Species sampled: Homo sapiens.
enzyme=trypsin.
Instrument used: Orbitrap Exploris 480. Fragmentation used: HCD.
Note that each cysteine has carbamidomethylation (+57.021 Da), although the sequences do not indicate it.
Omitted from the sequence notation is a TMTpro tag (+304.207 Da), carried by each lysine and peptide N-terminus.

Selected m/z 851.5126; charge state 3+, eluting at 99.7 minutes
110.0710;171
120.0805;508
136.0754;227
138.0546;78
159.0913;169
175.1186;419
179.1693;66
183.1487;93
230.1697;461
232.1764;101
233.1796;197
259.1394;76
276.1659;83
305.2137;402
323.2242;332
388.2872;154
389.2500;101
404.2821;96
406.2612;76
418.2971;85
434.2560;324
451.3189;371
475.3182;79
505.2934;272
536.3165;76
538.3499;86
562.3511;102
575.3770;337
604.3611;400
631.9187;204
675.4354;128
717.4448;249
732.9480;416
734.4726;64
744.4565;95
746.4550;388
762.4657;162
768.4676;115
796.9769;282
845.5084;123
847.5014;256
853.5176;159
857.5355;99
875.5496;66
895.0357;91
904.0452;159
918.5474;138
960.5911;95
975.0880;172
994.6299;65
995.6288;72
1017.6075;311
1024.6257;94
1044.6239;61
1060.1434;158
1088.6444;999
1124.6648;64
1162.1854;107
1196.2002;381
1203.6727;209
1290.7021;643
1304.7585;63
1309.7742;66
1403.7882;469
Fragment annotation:
175.1186	y1
276.1659	y2
389.2500	y3
536.3165	y4
746.4550	y6
847.5014	y7
960.5911	y8
1017.6075	y9
1088.6444	y10
1203.6727	y11
1290.7021	y12
1403.7882	y13
918.5474	y14++
975.0880	y15++
1024.6257	y16++
1060.1434	y17++
434.2560	b1
505.2934	b2
604.3611	b3
717.4448	b4
575.3770	b5++
631.9187	b6++
675.4354	b7++
732.9480	b8++
768.4676	b9++
796.9769	b10++
853.5176	b11++
904.0452	b12++
259.1394	y2-NH3
895.0357	b12-H2O++
406.2612	a1
845.5084	precursor-H2O+++
120.0805	imm(F)
305.2137	intact tag
Proposed peptide: EAVLKLSDAGITPLFLTR (99%)
Modifications: only the fixed ones | Theoretical neutral mass: 2551.5235 Da | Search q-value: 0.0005 | Protein: Collagen alpha-3(VI) chain (COL6A3, P12111) | Location: 2528-2545 | Precursor neutral mass: 2551.516 Da | Stretches of unproven order: P13-L14